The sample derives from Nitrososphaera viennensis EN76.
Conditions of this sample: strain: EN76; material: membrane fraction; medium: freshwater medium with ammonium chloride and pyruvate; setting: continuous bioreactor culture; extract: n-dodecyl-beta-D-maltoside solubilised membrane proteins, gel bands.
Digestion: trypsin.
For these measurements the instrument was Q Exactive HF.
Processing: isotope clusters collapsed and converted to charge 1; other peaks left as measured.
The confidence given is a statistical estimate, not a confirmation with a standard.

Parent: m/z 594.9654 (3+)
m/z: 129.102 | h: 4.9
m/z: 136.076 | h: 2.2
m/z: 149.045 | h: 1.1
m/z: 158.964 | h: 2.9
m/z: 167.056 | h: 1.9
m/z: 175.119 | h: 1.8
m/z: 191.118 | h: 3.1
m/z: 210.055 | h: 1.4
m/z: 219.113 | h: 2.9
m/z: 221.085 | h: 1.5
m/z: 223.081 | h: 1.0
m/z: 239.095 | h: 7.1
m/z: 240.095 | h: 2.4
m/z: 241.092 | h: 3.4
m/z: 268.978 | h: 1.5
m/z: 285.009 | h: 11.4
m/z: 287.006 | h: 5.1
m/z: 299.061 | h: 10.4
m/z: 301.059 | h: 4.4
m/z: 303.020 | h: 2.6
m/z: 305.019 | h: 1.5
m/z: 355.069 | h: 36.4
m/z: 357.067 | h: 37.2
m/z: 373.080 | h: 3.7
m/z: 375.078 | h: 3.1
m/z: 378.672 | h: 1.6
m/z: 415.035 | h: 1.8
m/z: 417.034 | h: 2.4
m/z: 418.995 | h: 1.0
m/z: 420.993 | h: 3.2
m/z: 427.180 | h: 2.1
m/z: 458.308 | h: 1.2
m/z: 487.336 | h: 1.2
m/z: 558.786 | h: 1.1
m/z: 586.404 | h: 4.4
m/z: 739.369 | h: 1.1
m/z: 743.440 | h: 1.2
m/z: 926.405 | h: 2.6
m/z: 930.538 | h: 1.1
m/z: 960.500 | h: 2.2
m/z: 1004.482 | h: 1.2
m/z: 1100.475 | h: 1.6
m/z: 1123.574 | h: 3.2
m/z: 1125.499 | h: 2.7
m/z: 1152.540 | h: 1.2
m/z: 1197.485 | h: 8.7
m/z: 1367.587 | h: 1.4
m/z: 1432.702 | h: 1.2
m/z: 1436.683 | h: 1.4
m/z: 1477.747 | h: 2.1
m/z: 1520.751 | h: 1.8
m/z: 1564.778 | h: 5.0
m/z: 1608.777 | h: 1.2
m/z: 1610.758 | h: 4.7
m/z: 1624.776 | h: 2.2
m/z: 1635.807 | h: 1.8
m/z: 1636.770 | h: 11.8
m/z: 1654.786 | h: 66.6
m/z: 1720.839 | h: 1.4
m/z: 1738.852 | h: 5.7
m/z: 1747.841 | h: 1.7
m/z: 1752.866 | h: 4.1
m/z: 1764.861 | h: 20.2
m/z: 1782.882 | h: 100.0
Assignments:
m/z 487.336: y4
m/z 586.404: y5 +V
m/z 739.369: y6 +D[+37.9469]
m/z 1477.747: y13
m/z 1564.778: y14 +S
m/z 1635.807: y15 +A
m/z 219.113: b2 +FA
m/z 1197.485: b11
m/z 1367.587: b13 +VA
m/z 1636.770: b15 +LR
m/z 129.102: y1-H2O
m/z 191.118: a2
m/z 1608.777: a15
m/z 1782.882: parent
Candidates:
* FASPQLGNTQDVALRK with a calcium ion in place of two protons (+37.947 Da) (unlocalised) (40%)
Measured neutral mass: 1781.874 Da